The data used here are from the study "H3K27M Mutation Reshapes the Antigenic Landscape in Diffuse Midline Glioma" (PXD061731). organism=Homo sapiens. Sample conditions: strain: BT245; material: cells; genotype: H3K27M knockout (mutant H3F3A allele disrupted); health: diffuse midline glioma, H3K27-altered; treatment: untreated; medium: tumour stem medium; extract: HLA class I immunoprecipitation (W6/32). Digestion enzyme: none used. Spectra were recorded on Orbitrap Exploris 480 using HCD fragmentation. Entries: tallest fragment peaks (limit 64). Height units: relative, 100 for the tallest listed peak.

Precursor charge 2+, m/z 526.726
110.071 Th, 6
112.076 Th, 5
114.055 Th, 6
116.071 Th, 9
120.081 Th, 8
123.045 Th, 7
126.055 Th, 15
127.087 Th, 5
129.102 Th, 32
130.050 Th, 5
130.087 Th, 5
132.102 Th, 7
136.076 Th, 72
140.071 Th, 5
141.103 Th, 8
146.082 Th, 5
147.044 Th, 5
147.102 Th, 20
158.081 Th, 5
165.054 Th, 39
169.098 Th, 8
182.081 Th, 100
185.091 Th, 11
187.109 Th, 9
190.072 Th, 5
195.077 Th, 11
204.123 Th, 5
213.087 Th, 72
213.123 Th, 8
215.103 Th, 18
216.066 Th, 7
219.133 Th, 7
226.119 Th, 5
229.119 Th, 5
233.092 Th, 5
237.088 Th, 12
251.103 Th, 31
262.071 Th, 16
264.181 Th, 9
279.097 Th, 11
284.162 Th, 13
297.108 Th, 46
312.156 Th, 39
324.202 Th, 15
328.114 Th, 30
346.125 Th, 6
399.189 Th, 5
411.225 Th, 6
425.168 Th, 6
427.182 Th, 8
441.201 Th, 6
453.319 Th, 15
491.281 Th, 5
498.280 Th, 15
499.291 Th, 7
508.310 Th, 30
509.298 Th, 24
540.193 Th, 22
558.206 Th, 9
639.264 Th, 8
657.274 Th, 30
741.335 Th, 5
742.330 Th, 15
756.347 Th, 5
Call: ETDPDVVDY
P(correct): 99%
Alternatives: n/a
Mods: none
Formula: C45H65N9O20
Backbone bonds with an ion: 5 of 8
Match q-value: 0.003
Protein match: Rho GTPase-activating protein 6 (ARHGAP6, O43182)
Position in protein: 618-626
Protein's organism: Homo sapiens
Measured neutral mass: 1051.437 Da
Peak assignments: 136.076 Y immonium; 182.081 y1; 187.109 int(DV-CO); 213.087 b2-H2O; 215.103 int(DV); 279.097 y2-H2O; 297.108 y2; 312.156 int(PDV); 328.114 b3-H2O; 346.125 b3; 411.225 int(PDVV); 425.168 b4-H2O; 427.182 int(DPDV); 540.193 b5-H2O; 558.206 b5; 639.264 b6-H2O; 657.274 b6; 756.347 b7